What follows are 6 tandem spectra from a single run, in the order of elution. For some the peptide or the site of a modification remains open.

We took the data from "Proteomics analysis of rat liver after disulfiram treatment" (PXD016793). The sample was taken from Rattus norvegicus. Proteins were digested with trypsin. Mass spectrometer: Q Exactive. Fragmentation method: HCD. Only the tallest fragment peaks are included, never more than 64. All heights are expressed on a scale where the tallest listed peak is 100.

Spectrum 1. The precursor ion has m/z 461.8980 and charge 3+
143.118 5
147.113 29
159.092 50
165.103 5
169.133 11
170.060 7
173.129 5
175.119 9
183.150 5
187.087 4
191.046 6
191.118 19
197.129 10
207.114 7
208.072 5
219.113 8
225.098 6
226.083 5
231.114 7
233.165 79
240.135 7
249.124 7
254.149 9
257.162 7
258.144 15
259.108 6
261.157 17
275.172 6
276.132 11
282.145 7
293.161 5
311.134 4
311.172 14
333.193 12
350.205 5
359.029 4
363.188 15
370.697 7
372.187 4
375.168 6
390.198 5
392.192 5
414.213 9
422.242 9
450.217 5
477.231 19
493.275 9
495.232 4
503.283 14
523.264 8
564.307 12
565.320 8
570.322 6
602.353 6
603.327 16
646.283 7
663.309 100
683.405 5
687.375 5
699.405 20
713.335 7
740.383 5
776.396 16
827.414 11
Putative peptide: GQ[-17.0265]GIAFSHGNVWK (prob. 70%)
Fragment matches:
- 147.113: y1
- 159.092: Imm-W
- 208.072: b3-H2O
- 226.083: b3
- 282.145: internal Q[-17.0265]GI
- 333.193: y2
- 370.697: y6^2
- 392.192: b5-H2O
- 414.213: y7^2
- 523.264: y9^2
- 603.327: y5
- 740.383: y6
- 827.414: y7

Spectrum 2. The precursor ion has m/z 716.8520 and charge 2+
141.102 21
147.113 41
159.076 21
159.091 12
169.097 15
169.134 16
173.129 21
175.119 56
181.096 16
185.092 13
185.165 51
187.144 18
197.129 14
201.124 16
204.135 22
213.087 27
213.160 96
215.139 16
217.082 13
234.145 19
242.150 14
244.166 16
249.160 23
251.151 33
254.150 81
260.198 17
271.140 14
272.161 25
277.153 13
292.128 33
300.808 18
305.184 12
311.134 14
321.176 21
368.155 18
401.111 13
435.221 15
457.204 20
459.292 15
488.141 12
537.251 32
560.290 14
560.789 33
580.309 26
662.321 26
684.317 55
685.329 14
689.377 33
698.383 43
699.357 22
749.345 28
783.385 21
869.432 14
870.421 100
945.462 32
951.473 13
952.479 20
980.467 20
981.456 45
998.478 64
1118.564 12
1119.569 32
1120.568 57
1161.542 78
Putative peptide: ASIYQSVFTN[+0.9840]SSK (prob. 95%)
Precursor error: +0.9 ppm
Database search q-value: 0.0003
Fragment matches:
- 147.113: y1
- 159.076: b2
- 234.145: y2
- 244.166: a3
- 254.150: b3-H2O
- 272.161: b3
- 321.176: y3
- 435.221: b4
- 537.251: y5
- 684.317: y6
- 783.385: y7
- 870.421: y8
- 980.467: b9-NH3
- 981.456: y9-NH3
- 998.478: y9
- 1161.542: y10

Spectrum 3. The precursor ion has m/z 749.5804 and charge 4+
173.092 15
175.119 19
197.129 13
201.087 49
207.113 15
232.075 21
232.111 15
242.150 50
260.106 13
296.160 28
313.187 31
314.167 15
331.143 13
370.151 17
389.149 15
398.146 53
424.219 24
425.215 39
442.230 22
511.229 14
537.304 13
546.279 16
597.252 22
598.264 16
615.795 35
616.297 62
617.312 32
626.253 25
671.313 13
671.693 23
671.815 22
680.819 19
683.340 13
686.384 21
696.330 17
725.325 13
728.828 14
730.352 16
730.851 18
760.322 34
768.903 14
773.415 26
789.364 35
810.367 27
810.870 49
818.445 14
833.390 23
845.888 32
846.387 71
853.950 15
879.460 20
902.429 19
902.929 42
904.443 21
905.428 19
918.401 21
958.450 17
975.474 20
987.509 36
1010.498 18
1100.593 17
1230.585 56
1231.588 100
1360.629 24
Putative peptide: YKVEYPVMYSTDPEN[+0.9840]GHM[+15.9949]FNC[+57.0215]IQR (prob. 35%)
Fragment matches:
- 175.119: y1
- 683.340: b5
- 760.322: y12^2
- 879.460: b7
- 1010.498: b8

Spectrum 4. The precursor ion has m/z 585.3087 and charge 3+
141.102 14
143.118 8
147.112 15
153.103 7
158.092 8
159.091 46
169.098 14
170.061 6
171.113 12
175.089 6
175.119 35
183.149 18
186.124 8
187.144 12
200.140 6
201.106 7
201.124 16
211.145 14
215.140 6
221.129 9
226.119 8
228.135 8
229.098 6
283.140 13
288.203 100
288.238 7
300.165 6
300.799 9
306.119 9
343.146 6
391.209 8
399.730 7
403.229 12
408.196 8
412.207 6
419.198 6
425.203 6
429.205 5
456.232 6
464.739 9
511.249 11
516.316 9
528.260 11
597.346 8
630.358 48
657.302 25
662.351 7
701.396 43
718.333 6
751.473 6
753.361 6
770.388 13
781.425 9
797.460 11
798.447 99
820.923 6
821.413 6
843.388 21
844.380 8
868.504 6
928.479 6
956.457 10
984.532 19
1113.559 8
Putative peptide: LPMNK[+57.0215]EWPANLDLR (prob. 65%)
Fragment matches:
- 141.102: internal PA-CO
- 158.092: y1-NH3
- 159.091: Imm-W
- 169.098: internal PA
- 175.119: y1
- 183.149: a2
- 200.140: internal NL-CO
- 211.145: b2
- 228.135: internal NL
- 283.140: internal PAN
- 288.203: y2
- 300.165: internal NK[+57.0215]
- 343.146: internal PMN
- 391.209: y7-NH3^2
- 399.730: y7^2
- 403.229: y3
- 456.232: b4
- 511.249: internal PANLD
- 516.316: y4
- 528.260: internal PMNK[+57.0215]
- 630.358: y5
- 657.302: internal PMNK[+57.0215]E
- 701.396: y6
- 753.361: b6-NH3
- 770.388: b6
- 781.425: y7-NH3
- 798.447: y7
- 820.923: y13^2
- 843.388: internal PMNK[+57.0215]EW
- 928.479: a7
- 956.457: b7
- 984.532: y8
- 1113.559: y9

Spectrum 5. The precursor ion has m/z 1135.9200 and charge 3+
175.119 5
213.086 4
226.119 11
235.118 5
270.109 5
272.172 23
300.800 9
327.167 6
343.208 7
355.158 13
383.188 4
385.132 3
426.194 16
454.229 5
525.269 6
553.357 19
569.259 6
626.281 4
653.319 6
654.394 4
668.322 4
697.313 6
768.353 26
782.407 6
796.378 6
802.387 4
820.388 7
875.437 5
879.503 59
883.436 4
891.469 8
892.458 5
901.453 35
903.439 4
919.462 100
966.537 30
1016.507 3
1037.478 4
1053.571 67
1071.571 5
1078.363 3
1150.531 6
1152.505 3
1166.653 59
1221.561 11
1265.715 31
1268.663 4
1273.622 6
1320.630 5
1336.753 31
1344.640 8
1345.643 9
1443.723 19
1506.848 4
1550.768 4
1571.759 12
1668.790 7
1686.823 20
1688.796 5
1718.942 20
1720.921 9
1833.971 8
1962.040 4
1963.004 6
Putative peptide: HPALGENTVPQEAVQDPDGLAVISSPQTPLAPR via the M+1 peak (prob. 99%)
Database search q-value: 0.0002
Species: Rattus norvegicus
Fragment matches:
- 175.119: y1
- 213.086: internal DP
- 226.119: internal PQ
- 235.118: b2
- 270.109: internal PDG
- 272.172: y2
- 327.167: internal PQT
- 343.208: y3
- 355.158: internal PQE
- 385.132: internal DPDG
- 454.229: internal VPQE
- 525.269: internal PQEAV
- 654.394: y6
- 802.387: b8-H2O
- 820.388: b8
- 879.503: y8
- 883.436: b17-H2O^2
- 891.469: a9
- 901.453: b9-H2O
- 919.462: b9
- 966.537: y9
- 1016.507: b10
- 1053.571: y10
- 1166.653: y11
- 1265.715: y12
- 1273.622: b12
- 1336.753: y13
- 1344.640: b13
- 1345.643: b13 isotope
- 1443.723: b14
- 1506.848: y15
- 1571.759: b15
- 1668.790: b16-H2O
- 1686.823: b16
- 1718.942: y17
- 1833.971: y18
- 1962.040: y19

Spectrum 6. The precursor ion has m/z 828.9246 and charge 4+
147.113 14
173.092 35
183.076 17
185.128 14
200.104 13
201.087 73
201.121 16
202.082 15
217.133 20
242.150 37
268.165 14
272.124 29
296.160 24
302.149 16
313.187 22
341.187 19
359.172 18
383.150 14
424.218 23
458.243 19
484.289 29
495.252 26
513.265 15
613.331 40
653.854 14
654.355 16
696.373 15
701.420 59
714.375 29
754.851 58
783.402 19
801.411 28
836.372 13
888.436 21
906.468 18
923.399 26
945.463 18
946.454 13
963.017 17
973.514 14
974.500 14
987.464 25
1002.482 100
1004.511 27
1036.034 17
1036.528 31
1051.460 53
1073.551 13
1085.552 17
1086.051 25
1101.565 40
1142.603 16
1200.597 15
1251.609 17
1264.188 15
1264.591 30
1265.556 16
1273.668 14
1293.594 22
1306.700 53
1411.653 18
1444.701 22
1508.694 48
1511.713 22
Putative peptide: EALQAAEAGADLVM[+15.9949]LDN[+0.9840]FKPEELHPTAATLK via the M+2 peak (prob. 65%) or EALQAAEAGADLVM[+15.9949]LDNFKPEELHPTAATLK via the M+3 peak (prob. 20%)
The extra dalton could be deamidation or an isotope peak.
Species: Rattus norvegicus
Fragment matches for the leading candidate:
- 147.113: y1
- 173.092: a2
- 183.076: b2-H2O
- 200.104: internal AGA
- 201.087: b2
- 272.124: internal AAE
- 296.160: b3-H2O
- 313.187: internal ALQ
- 424.218: b4-H2O
- 495.252: b5-H2O
- 513.265: b5
- 653.854: y12^2
- 654.355: y12^2 isotope
- 701.420: y7
- 906.468: y16^2
- 963.017: y17^2
- 1036.528: y18^2
- 1086.051: y19^2
- 1142.603: y20^2
- 1306.700: y12